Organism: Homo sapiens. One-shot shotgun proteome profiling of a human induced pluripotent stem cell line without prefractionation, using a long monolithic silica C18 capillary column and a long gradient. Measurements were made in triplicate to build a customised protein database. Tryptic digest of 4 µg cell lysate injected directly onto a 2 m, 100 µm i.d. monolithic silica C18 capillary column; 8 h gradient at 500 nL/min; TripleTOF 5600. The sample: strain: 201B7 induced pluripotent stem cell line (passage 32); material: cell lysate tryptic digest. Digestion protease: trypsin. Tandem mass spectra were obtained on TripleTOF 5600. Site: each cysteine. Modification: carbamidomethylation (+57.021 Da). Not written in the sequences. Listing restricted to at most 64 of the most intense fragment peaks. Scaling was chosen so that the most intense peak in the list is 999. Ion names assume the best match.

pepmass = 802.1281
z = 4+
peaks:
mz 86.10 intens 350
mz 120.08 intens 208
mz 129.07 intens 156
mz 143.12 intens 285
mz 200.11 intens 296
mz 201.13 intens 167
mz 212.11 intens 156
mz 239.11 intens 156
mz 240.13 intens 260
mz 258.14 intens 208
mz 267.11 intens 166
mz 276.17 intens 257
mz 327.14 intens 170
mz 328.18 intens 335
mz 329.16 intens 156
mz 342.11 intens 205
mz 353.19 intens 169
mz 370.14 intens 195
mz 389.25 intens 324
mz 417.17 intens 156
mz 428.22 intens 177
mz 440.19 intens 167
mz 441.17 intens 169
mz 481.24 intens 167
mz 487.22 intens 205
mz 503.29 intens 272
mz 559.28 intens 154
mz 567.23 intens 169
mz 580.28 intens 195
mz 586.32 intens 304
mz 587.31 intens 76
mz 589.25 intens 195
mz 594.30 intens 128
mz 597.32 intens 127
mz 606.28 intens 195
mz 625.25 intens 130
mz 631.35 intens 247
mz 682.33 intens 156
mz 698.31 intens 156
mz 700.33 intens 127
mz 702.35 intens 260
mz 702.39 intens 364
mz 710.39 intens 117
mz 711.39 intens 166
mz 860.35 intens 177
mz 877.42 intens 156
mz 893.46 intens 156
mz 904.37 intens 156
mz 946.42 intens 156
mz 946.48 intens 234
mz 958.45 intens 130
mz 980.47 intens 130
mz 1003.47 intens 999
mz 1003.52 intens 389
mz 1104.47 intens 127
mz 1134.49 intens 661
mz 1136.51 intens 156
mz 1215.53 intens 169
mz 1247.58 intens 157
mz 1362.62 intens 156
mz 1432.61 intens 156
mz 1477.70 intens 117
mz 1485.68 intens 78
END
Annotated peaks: 276.17 -> y2, 389.25 -> y3, 503.29 -> y4, 631.35 -> y5, 702.39 -> y6, 1003.47 -> y9, 1362.62 -> y12, 240.13 -> b3-H2O, 958.45 -> b11-H2O, 1485.68 -> b16-H2O, 143.12 -> a2, 86.10 -> L/I immonium, 120.08 -> F immonium
Peptide call: GLSISGEGGAFEQQAAGAVLDLMGDEAQNLTR
Confidence: 60%
Runners-up: none